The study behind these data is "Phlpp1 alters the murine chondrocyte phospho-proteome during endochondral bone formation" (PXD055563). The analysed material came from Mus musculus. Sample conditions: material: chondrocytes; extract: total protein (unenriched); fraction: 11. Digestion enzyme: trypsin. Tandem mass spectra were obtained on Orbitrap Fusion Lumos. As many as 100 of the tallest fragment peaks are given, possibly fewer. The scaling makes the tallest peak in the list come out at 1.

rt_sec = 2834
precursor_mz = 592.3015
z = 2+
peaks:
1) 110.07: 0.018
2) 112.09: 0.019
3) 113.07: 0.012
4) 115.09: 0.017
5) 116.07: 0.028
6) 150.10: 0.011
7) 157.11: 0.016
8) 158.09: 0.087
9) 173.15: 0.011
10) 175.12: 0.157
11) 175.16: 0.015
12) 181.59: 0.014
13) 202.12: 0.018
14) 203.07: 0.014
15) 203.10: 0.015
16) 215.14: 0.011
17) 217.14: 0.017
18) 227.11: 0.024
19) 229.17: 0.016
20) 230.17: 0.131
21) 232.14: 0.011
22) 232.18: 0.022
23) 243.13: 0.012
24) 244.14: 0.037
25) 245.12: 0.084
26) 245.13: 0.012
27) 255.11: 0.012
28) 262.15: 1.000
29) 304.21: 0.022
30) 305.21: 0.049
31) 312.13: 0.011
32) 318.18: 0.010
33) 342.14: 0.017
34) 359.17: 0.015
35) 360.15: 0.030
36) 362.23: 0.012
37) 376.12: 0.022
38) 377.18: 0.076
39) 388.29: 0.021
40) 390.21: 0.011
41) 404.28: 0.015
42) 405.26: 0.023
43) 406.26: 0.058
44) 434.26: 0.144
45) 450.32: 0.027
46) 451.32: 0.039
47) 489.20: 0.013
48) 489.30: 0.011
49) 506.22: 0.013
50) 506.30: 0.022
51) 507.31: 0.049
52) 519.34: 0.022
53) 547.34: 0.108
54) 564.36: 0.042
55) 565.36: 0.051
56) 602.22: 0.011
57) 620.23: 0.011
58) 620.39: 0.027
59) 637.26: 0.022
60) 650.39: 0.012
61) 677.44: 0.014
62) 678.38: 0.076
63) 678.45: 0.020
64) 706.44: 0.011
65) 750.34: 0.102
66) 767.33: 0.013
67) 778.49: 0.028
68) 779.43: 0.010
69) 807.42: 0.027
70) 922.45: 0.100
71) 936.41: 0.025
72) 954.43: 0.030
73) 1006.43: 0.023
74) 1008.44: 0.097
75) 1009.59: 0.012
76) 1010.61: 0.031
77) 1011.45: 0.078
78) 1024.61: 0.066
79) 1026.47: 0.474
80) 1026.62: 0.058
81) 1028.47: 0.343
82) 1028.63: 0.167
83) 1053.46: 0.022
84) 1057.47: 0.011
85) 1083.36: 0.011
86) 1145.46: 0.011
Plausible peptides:
#1 [TMTpro]-ELMEDSR (prob. 0.99)
Modifications: a TMTpro tag on the N-terminus; Calculated mass: 1182.5875 Da; Precursor mass error: +0.8 ppm; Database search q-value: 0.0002; From protein: Sushi domain containing 5 (Susd5, G3UW60); Species: Mus musculus; Measured neutral mass: 1182.588 Da; Residues whose order the peaks leave open: none
Peak assignments:
* 262.15 = y2
* 175.12 = y1
* 434.26 = b1
* 547.34 = b2
* 750.34 = y6
* 922.45 = b5
* 158.09 = y1-NH3
* 245.12 = y2-NH3
* 678.38 = b3
* 377.18 = y3
* 406.26 = a1
* 305.21 = intact tag
* 244.14 = y2-H2O
* 360.15 = y3-NH3
* 807.42 = b4
* 519.34 = a2
* 376.12 = internal MED
* 637.26 = y5
* 112.09 = R-NH3 immonium
* 217.14 = internal LM-CO
* 157.11 = y1-H2O
* 359.17 = y3-H2O
* 203.07 = internal DS
* 489.20 = y4-NH3
* 506.22 = y4
* 650.39 = a3
* 245.13 = internal LM
* 620.23 = y5-NH3
* 779.43 = a4